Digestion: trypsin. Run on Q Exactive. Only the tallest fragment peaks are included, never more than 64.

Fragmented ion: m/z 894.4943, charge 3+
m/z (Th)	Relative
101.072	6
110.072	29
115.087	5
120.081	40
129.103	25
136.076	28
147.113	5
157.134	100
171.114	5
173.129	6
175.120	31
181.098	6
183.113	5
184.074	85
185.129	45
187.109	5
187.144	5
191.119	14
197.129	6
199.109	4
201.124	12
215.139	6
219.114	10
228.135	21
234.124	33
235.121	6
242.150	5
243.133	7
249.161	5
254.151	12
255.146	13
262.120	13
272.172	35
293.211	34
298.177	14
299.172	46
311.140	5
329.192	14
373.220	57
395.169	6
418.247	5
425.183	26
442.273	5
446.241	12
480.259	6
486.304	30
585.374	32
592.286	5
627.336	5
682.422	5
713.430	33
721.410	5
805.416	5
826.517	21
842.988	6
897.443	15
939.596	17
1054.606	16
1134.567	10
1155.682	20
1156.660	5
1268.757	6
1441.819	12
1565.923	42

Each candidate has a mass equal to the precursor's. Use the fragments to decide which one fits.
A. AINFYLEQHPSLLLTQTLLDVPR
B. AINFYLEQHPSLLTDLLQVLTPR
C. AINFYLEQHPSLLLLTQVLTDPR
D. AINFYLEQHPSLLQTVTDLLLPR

B fits best.

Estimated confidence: firm, 99%
Fragment assignments: immonium Q at 101.072; immonium H at 110.072; immonium F at 120.081; immonium Y at 136.076; a2 at 157.134; internal TP-28 at 171.114; internal SL-28 at 173.129; y1 at 175.120; internal TP-18 at 181.098; internal SL-18 at 183.113; b2 at 185.129; internal LT-28 at 187.144; internal LT-18 at 197.129; internal TP at 199.109; internal SL at 201.124; internal LT at 215.139; internal IN at 228.135; internal NF-28 at 234.124; internal HP at 235.121; internal LQ at 242.150; internal LE at 243.133; y2-17 at 255.146; internal NF at 262.120; y2 at 272.172; internal PSL at 298.177; b3 at 299.172; internal FY at 311.140; y3 at 373.220; internal EQH at 395.169; a4 at 418.247; internal NFY at 425.183; b4 at 446.241; y4 at 486.304; y5 at 585.374; internal PSLLTD at 627.336; y12-18^2 at 682.422; y6 at 713.430; b14-18^2 at 805.416; y7 at 826.517; y15-18^2 at 842.988; y8 at 939.596; y10 at 1155.682; y11 at 1268.757; y14 at 1565.923